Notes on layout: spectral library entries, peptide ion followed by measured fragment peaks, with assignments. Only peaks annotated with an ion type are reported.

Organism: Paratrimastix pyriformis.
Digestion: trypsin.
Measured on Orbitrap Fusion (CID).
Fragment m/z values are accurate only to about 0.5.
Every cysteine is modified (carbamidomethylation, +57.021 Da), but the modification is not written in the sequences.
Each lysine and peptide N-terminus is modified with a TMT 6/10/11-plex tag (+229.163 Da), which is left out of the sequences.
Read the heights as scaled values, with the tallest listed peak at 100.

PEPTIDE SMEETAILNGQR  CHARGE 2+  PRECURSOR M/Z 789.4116
289.3 / 5 = a(1)
317.3 / 11 = b(1)
343.3 / 6 = y(3)-NH3
360.3 / 5 = y(3)
420.3 / 4 = a(2)
448.2 / 8 = b(2)
457.2 / 7 = y(4)-NH3
474.2 / 8 = y(4)
549.3 / 8 = a(3)
570.4 / 6 = y(5)-NH3
577.3 / 25 = b(3)
587.3 / 15 = y(5)
678.3 / 6 = a(4)
700.3 / 10 = y(6)
706.3 / 28 = b(4)
771.6 / 26 = y(7)
780.6 / 100 = precursor-H2O++
807.4 / 13 = b(5)
850.5 / 4 = a(6)
860.4 / 8 = b(6)-H2O
872.5 / 30 = y(8)
878.5 / 42 = b(6)
973.7 / 4 = b(7)-H2O
991.6 / 50 = b(7)
1001.7 / 35 = y(9)
1104.8 / 25 = b(8)
1130.6 / 18 = y(10)
1131.6 / 4 = y(10) isotope
1218.8 / 12 = b(9)
1261.8 / 19 = y(11)
1275.8 / 5 = b(10)
1403.8 / 10 = b(11)
1404.7 / 3 = b(11) isotope
Confidence: almost certain

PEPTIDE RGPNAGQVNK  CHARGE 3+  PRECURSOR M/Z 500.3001
363.4 / 6 = b(5)++
376.4 / 20 = y(1)
377.6 / 4 = y(1) isotope
386.5 / 4 = b(1)
391.9 / 12 = b(6)++
455.9 / 79 = b(7)++
490.3 / 63 = y(2)
494.6 / 100 = precursor-H2O+++
562.7 / 36 = b(9)++
571.6 / 19 = y(3)-H2O
589.3 / 37 = y(3)
590.4 / 8 = y(3) isotope
637.4 / 9 = b(4)-NH3
654.3 / 4 = b(4)
717.4 / 7 = y(4)
782.4 / 4 = b(6)
845.6 / 3 = y(6)
910.6 / 9 = b(7)
Confidence: almost certain

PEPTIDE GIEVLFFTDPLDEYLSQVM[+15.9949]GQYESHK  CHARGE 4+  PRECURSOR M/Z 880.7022
376.3 / 20 = y(1)
612.8 / 33 = y(8)++
726.5 / 24 = y(10)++
769.9 / 81 = y(11)++
795.7 / 33 = y(18)+++
888.7 / 60 = b(6)
908.2 / 58 = y(13)++
935.3 / 28 = b(14)++
972.5 / 23 = y(14)++
991.5 / 33 = b(15)++
1030.0 / 19 = y(15)++
1035.7 / 16 = b(7)
1086.6 / 16 = y(16)++
1135.2 / 100 = y(17)++
1192.9 / 84 = y(18)++
1243.3 / 39 = y(19)++
1251.9 / 29 = b(9)
Confidence: almost certain

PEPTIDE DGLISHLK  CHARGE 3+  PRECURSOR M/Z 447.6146
345.3 / 4 = b(1)
357.5 / 28 = y(4)++
376.3 / 93 = y(1)
377.4 / 10 = y(1) isotope
417.9 / 52 = b(6)-H2O++
426.8 / 66 = b(6)++
441.7 / 41 = precursor-H2O+++
483.5 / 28 = b(7)++
489.3 / 100 = y(2)
490.4 / 11 = y(2) isotope
499.0 / 5 = y(7)++
515.3 / 24 = b(3)
516.3 / 2 = b(3) isotope
626.4 / 10 = y(3)
627.4 / 3 = y(3) isotope
628.4 / 33 = b(4)
629.5 / 5 = b(4) isotope
697.4 / 17 = b(5)-H2O
698.5 / 4 = b(5)-H2O isotope
713.5 / 6 = y(4)
715.4 / 48 = b(5)
716.4 / 9 = b(5) isotope
Confidence: almost certain